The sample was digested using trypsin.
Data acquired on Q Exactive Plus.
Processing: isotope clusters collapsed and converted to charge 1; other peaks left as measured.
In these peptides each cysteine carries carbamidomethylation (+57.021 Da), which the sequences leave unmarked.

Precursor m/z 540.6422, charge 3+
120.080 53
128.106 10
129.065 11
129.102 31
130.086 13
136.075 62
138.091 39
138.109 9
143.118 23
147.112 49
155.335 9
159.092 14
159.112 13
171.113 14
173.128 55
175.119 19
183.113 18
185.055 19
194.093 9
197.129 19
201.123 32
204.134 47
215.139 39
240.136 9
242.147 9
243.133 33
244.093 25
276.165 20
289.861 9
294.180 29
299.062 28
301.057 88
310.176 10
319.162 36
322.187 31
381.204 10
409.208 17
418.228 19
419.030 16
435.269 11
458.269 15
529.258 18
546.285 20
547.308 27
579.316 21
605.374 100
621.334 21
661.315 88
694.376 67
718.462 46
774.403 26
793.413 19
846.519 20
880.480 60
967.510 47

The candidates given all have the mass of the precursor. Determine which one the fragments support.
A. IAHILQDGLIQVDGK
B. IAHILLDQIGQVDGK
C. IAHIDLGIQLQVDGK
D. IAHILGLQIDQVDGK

D
Matched b and y ions per candidate: 7 for A, 7 for B, 7 for C and 12 for D.

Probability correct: 0.99
Explained peaks:
m/z 147.112: y1
m/z 204.134: y2
m/z 319.162: y3
m/z 418.228: y4
m/z 546.285: y5
m/z 661.315: y6
m/z 774.403: y7
m/z 322.187: b3
m/z 435.269: b4
m/z 605.374: b6
m/z 718.462: b7
m/z 846.519: b8
m/z 129.102: y1-H2O
m/z 130.086: y1-NH3
m/z 529.258: y5-NH3